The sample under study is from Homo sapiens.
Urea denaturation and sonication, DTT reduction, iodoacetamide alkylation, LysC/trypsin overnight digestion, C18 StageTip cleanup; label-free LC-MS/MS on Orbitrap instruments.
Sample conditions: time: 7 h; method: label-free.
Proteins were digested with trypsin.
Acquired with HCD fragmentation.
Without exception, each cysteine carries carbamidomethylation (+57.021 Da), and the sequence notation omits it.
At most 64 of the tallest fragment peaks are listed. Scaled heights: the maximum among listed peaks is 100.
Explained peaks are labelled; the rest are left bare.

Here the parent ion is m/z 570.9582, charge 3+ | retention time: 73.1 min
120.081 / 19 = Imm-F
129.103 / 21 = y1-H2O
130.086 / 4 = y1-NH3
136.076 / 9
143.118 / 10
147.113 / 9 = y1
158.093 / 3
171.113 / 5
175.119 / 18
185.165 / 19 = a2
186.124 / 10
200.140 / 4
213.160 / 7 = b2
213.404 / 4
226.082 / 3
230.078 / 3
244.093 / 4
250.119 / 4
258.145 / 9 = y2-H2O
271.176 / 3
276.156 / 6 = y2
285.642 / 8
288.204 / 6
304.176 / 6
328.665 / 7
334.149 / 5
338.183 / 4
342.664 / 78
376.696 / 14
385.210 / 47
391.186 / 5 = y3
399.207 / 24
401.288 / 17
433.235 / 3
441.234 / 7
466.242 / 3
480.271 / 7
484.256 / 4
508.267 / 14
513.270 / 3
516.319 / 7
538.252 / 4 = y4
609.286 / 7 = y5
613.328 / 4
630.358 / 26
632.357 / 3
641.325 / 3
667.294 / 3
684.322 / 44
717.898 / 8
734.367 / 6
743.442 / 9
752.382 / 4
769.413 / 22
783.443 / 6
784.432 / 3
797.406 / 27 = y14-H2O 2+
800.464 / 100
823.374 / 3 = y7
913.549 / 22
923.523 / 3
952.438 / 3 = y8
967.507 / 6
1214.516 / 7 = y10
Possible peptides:
  VLVGKN(deam)FEDVAFDEK (prob. 95%)
Elemental formula: C78H119N17O26 | Share of listed intensity explained: 20% | Bond coverage: 9 of 14 | Source protein: Protein disulfide-isomerase (P4HB, P07237) | Protein positions: 371-385 | Organism: Homo sapiens